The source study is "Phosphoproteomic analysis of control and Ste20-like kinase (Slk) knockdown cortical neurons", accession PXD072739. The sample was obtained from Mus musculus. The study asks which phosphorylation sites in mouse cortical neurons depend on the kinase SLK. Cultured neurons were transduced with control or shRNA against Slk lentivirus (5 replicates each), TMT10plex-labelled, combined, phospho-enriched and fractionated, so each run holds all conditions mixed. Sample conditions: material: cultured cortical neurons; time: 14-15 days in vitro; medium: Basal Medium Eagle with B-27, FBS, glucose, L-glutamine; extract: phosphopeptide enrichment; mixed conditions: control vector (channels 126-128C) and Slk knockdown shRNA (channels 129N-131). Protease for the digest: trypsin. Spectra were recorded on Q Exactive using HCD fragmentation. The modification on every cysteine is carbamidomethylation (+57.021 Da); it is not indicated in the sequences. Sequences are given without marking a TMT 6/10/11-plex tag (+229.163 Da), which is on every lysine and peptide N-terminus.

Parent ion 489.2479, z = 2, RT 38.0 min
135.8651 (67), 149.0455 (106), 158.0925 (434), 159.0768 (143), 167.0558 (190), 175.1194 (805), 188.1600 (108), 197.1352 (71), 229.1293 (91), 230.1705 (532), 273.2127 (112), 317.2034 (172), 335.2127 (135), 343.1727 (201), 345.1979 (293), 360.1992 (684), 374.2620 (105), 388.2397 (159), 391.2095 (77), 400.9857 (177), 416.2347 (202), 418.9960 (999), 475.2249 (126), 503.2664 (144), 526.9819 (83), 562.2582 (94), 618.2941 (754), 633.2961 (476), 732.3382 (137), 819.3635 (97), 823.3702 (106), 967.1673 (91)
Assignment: DASDNAR
Confidence: very strong
PTMs: only the fixed ones | Precursor mass error: +3.6 ppm | Bond coverage: 6 of 6 | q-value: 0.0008 | Taxon: Mus musculus | Precursor neutral mass: 976.481 Da
Fragment ions: y1 175.1194, y3 360.1992, y4 475.2249, y5 562.2582, y6 633.2961, b1 345.1979, b2 416.2347, b3 503.2664, b4 618.2941, b5 732.3382, y1-NH3 158.0925, y2-NH3 229.1293, y3-NH3 343.1727, a1 317.2034, a2 388.2397, int AS 159.0768, intact tag 230.1705